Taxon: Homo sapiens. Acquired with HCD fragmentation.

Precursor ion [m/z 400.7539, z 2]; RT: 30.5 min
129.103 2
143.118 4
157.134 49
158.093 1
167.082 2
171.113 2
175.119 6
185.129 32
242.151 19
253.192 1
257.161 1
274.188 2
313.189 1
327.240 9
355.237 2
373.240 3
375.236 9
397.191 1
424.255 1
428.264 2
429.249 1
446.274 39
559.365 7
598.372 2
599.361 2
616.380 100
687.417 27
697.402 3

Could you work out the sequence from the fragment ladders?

Charge 2+ and m/z 400.7539 put the neutral mass of the precursor at 799.493 Da.

y-ion series, C-terminus onward, starting at 19.018 (water plus a proton):
y1 175.119: +156.101 = R
y2 274.188: +99.069 = V
y3 375.236: +101.048 = T
y4 446.274: +71.038 = A
y6 616.380: +170.106 = possibly A + V, or G + L/I (order not shown)
y7 687.417: +71.037 = A
Step from the final y ion to the whole peptide (MH+): 113.08 = L/I

Starting from a proton (1.007), the b series reads from the N-terminus:
b2 185.129: +184.122 = possibly A + L/I (order not shown)
b3 242.151: +57.022 = G
b4 355.237: +113.086 = L/I

Calculated mass 799.492 Da; matched peptide LAGLATVR. The ladders do not distinguish L from I.

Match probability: 0.99
Peak labels: 175.119 (y1), 274.188 (y2), 375.236 (y3), 446.274 (y4), 616.380 (y6), 687.417 (y7), 185.129 (b2), 242.151 (b3), 355.237 (b4), 158.093 (y1-NH3), 257.161 (y2-NH3), 428.264 (y4-H2O), 429.249 (y4-NH3), 598.372 (y6-H2O), 157.134 (a2), 327.240 (a4), 143.118 (int. GL-CO), 171.113 (int. GL), 313.189 (int. AGLA)